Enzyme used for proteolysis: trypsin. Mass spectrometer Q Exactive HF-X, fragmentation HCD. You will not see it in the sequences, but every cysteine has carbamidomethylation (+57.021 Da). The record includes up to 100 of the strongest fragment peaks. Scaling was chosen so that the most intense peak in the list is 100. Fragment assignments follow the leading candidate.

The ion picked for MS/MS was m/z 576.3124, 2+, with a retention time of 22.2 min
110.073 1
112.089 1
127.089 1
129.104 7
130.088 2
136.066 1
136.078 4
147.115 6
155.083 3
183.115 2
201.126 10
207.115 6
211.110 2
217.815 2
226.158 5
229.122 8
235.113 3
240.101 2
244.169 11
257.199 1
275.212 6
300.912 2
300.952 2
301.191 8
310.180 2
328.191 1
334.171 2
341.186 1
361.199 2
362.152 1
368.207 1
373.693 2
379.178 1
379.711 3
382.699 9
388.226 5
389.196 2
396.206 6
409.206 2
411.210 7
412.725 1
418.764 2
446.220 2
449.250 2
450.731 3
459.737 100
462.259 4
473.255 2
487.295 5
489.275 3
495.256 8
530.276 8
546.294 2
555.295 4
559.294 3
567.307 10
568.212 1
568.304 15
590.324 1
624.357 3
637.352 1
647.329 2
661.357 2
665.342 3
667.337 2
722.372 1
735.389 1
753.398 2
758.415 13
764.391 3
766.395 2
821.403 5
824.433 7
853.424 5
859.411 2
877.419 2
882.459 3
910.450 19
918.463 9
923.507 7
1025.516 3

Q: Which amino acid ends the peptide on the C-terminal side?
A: Lysine, i.e. K.

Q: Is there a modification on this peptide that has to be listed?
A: Nope.

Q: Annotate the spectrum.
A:
147.115,y1 +K
275.212,y2 +K
487.295,y4 +PD
624.357,y5 +H
753.398,y6 +E
824.433,y7 +A
412.725,y7++
923.507,y8 +V
462.259,y8++
229.122,b2 +EV
328.191,b3 +V
665.342,b6 +AEH
877.419,b8 +PD
129.104,y1-H2O
130.088,y1-NH3
257.199,y2-H2O
735.389,y6-H2O
211.110,b2-H2O
310.180,b3-H2O
647.329,b6-H2O
859.411,b8-H2O
201.126,a2
567.307,prec-H2O++
341.186,int PDK
110.073,imm. H

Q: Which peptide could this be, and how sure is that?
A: EVVAEHPDKK 99%

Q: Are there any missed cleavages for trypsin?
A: 1 in total, after K9.